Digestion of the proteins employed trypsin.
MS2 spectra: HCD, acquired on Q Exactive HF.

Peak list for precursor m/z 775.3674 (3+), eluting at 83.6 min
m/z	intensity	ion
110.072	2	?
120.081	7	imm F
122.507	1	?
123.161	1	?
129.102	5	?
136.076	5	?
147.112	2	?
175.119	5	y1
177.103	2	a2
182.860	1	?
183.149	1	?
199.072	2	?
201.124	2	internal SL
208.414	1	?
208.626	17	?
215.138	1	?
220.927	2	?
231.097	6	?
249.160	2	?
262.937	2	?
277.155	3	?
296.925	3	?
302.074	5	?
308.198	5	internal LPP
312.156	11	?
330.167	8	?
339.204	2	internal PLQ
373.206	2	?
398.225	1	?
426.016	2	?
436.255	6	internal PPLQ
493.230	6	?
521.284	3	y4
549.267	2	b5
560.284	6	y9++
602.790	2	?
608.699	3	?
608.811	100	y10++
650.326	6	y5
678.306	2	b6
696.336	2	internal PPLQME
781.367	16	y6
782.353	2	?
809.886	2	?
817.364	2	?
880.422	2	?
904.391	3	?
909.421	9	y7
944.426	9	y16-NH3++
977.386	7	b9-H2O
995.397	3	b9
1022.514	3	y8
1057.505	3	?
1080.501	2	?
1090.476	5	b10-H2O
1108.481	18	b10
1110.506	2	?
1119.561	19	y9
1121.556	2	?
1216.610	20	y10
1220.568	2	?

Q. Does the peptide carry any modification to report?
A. Nope.

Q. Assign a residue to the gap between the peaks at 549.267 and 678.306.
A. Taking the difference yields 129.039, in agreement with glutamate (E), residue mass 129.043.

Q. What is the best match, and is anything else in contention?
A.
1. GFSKEEDDSLPPLQMEFQAR, probability 0.99